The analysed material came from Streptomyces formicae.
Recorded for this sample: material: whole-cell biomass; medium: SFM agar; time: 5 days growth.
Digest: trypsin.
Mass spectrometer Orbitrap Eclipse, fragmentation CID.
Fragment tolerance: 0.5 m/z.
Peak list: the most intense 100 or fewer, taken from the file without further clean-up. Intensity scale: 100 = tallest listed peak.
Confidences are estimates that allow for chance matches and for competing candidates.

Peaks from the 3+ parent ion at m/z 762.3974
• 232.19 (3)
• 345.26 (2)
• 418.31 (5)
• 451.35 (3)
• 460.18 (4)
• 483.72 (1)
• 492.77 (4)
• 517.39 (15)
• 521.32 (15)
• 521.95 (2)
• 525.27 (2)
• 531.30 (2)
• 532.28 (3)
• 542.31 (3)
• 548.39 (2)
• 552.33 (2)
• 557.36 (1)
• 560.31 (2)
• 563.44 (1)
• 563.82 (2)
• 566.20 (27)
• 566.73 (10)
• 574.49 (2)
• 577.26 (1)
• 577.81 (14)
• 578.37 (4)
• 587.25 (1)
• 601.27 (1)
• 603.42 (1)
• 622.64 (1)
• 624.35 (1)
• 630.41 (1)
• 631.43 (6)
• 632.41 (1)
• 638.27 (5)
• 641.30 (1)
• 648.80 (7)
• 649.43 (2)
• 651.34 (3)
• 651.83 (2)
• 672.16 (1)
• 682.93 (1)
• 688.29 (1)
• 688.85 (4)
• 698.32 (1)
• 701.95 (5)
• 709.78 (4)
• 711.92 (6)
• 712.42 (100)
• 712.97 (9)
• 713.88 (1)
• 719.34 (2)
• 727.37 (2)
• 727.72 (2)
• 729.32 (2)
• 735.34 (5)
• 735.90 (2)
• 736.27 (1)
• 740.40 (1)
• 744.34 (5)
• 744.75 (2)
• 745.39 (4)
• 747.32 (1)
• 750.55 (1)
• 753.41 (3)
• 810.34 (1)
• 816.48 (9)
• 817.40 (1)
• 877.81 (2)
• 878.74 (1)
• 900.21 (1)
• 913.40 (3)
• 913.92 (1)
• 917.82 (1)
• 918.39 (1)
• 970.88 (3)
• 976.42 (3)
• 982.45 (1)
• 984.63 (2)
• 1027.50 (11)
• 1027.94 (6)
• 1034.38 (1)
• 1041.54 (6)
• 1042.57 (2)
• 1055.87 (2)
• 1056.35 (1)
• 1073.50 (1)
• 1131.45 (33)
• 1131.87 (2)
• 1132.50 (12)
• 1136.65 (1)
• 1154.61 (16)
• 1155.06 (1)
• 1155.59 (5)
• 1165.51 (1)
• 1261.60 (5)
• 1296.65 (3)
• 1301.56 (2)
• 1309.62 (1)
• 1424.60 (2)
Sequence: [+304.2071]-IVPDSPAGLPC[+57.0215]EDVADIGR (prob. 99%)
Modified residues: a TMTpro tag on the N-terminus and carbamidomethylation on C11 | Elemental formula: C92[13C]7H162N24[15N]2O33S | Calculated monoisotopic mass: 2284.1694 Da | Explained intensity: 58% | Protein: N-acetyltransferase domain-containing protein (KY5_0299c, A0A291Q1D5) | Protein positions: 68-86 | Protein's organism: Streptomyces formicae | Stretches of unproven order: P3-D4, P6-A7, P10-V14, G18-R19
Peak annotations: 232.19 -> y2+, 418.31 -> b1+, 460.18 -> y4+, 517.39 -> b2+, 521.32 -> b8++, 531.30 -> y5+, 566.20 -> y10++, 577.81 -> b9++, 651.34 -> y12++, 712.42 -> b4-NH3+, 727.37 -> y7-H2O+, 729.32 -> b4+, 735.34 -> y14++, 816.48 -> b5+, 817.40 -> b5+ isotope, 970.88 -> b16++, 984.63 -> b7+, 1027.50 -> b17++, 1041.54 -> b8+, 1042.57 -> b8+ isotope, 1131.45 -> y10+, 1154.61 -> b9+